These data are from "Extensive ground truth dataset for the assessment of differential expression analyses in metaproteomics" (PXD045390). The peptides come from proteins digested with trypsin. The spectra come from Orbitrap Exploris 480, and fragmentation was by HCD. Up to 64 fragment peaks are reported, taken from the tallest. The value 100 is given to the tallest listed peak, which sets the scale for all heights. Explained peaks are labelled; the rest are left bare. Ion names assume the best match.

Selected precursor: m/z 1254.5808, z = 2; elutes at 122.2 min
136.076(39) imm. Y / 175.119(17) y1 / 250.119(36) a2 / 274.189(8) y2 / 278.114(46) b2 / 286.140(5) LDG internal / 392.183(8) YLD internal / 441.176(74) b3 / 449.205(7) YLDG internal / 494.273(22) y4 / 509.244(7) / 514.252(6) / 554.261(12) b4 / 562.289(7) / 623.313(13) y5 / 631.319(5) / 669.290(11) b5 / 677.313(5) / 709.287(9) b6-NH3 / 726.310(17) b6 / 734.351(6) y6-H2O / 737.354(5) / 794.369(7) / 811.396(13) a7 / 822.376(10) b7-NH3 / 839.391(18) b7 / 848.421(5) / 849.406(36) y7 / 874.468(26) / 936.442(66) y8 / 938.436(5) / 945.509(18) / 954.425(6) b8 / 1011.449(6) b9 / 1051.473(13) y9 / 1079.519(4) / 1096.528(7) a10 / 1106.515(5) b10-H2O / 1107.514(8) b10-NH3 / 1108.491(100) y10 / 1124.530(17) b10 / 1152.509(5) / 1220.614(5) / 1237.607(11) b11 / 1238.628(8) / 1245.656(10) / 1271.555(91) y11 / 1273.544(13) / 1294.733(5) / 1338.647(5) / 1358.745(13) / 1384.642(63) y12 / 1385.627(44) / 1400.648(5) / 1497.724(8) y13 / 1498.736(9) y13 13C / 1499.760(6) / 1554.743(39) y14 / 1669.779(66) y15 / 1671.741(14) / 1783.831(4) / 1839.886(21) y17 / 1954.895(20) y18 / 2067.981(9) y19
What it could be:
* NYYLDGIDGLLYGDSPEEGYVR - 99%
Modifications: none | Molecular formula: C113H162N26O39 | Theoretical neutral mass: 2507.1492 Da | Order not fixed by the main ion series: N1-Y2, P16-E17, G19-Y20